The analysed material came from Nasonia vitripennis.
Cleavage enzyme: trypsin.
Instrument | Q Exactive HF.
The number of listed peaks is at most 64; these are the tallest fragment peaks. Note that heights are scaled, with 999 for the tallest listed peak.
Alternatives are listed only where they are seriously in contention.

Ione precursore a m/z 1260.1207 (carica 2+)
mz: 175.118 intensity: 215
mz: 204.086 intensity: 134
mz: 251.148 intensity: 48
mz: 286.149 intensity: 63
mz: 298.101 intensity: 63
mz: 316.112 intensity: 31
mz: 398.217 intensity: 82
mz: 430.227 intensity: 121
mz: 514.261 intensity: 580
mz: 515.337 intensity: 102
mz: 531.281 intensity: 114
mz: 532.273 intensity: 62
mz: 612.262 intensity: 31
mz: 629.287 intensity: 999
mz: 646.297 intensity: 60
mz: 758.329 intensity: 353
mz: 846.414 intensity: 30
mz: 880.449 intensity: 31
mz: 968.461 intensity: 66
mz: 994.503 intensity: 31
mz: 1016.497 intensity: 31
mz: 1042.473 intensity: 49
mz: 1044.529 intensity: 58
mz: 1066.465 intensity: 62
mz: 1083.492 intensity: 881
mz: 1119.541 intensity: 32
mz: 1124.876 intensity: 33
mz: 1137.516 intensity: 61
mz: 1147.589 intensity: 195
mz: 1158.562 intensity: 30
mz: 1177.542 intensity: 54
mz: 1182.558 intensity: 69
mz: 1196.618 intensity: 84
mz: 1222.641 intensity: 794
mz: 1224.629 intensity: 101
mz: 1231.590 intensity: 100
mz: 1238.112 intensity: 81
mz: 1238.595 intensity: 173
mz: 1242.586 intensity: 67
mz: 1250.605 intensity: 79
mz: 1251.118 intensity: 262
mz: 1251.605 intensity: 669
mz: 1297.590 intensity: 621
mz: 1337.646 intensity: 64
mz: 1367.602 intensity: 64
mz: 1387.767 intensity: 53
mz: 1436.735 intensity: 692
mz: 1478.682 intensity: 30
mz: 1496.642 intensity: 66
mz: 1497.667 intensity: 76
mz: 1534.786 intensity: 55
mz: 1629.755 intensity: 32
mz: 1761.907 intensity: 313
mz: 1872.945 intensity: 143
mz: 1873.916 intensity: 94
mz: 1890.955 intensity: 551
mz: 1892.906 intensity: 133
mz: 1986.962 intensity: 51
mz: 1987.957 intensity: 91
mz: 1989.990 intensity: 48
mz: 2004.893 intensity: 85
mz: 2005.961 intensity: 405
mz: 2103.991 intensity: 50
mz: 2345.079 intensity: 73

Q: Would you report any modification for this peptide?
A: None to report.

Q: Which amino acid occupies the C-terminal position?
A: Arginine, R.

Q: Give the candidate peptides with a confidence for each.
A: RELDDEPIDVDSLNTYEVLQR
Estimated probability: 99%

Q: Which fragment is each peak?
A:
y1 175.118
b2 286.149
b4 514.261
y4 515.337
b5-17 612.262
b5 629.287
b6 758.329
b8 968.461
b9-17 1066.465
b9 1083.492
b10 1182.558
y10 1222.641
parent-18(2+) 1251.118
parent-17(2+) 1251.605
b11 1297.590
y11 1337.646
b12-17 1367.602
y12 1436.735
y15 1761.907
y16-18 1872.945
y16-17 1873.916
y16 1890.955
y17-18 1987.957
b17 2004.893
y17 2005.961
b18 2103.991
b20 2345.079

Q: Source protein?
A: MICOS complex subunit MIC60 (100123668, A0A7M7LUE4), residues 664 to 684.

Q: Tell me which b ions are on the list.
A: b2, b4, b5, b6, b8, b9, b10, b11, b17, b18 and b20.